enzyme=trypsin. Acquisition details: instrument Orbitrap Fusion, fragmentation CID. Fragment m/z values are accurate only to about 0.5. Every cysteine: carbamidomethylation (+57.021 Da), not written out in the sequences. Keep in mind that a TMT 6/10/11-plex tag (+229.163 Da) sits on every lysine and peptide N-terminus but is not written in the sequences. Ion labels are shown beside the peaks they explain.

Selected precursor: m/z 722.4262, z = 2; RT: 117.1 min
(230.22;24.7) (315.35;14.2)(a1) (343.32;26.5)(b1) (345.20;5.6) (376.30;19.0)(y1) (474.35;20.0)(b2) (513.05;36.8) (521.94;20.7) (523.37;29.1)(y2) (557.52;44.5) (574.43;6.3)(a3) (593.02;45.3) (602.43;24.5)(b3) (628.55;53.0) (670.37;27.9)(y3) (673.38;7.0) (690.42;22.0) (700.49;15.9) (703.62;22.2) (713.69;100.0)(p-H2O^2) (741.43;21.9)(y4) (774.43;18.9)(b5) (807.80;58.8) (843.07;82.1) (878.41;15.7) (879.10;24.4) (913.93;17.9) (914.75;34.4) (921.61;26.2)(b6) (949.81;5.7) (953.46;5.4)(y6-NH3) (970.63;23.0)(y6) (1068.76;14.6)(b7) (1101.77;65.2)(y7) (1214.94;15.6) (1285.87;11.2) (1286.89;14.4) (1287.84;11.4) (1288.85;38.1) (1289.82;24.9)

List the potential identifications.
#1 IMQTAFFK (prob. 0.99)

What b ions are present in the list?
b1, b2, b3, b5, b6 and b7.

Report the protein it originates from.
pyruvate dehydrogenase (NADP(+)) (B0F472), residues 560 to 567; the same sequence is also encoded elsewhere (other genes: 1).

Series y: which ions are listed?
y1, y2, y3, y4, y6 and y7.